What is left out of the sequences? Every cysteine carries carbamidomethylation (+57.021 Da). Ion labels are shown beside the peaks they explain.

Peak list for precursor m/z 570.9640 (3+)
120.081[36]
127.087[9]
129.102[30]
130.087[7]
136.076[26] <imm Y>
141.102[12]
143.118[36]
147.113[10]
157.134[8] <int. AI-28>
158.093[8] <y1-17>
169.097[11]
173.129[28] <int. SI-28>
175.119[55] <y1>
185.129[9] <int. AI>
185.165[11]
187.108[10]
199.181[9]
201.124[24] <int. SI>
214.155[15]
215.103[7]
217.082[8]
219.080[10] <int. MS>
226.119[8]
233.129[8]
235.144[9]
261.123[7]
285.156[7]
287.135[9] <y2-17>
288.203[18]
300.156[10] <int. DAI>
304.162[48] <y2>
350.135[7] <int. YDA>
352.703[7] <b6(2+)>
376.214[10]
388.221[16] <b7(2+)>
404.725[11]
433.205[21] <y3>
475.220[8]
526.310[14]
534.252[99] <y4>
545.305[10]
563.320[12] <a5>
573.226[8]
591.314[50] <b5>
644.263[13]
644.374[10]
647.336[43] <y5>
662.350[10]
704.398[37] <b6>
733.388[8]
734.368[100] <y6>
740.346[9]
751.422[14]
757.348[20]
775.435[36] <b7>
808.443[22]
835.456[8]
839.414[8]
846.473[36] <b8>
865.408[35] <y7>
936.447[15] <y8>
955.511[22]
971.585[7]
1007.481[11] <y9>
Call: KYDAIIAAMSITEER
Estimated confidence: very high, 99%
Error: +2.5 ppm
Intensity explained: 61%
Backbone bonds with an ion: 10 of 14
Neutral mass: 1709.870 Da
Stretches of unproven order: K1-I5

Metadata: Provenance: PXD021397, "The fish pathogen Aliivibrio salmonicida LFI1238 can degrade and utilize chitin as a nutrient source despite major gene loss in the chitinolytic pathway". In terms of species, the sample is from Aliivibrio salmonicida LFI1238. Recorded for this sample: strain: LFI1238; medium: minimal medium with 1% beta-chitin as sole carbon source; time: mid-exponential phase. enzyme=trypsin. MS/MS on Q Exactive, fragmentation by HCD.